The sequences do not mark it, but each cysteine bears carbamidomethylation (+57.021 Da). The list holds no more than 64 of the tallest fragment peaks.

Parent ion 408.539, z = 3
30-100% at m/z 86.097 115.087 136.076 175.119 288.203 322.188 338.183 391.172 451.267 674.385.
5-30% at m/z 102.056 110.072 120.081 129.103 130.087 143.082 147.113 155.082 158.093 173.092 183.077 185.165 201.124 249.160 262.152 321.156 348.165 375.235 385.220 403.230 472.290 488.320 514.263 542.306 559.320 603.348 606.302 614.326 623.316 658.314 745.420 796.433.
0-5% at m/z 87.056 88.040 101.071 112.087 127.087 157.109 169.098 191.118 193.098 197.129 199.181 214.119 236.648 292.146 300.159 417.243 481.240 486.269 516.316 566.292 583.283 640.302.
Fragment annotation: y1 +R 175.12; y2 +I 288.20; y3 +D 403.23; y4 +Y 566.29; y5 +G 623.32; b3 +RID 385.22; b4 +E 514.26; b6 +SG 658.31; y1-H2O 157.11; y1-NH3 158.09; b2-NH3^2 127.09; b5-H2O 583.28; b5-H2O^2 292.15; b6-H2O 640.30; a4 486.27; immonium L/I 86.10; immonium D 88.04; immonium E 102.06; immonium R-NH3 112.09; immonium Y 136.08
What it could be:
1. RIDESGYDIR, 99%
Mods: none | Formula: C51H82N16O19 | Bond coverage: 7 of 9 | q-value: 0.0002 | Species: Enterobacter cloacae | Neutral mass: 1222.595 Da | Residues whose order the peaks leave open: R1-D3

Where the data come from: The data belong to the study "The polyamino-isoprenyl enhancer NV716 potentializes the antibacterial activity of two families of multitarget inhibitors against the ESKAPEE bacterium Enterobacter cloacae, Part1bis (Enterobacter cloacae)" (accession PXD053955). The sample is from Enterobacter cloacae. Cleavage enzyme: trypsin. Instrument used: Q Exactive Plus. These are deconvoluted peaks, so an ion of higher charge, the precursor included, can appear at its 1+ m/z.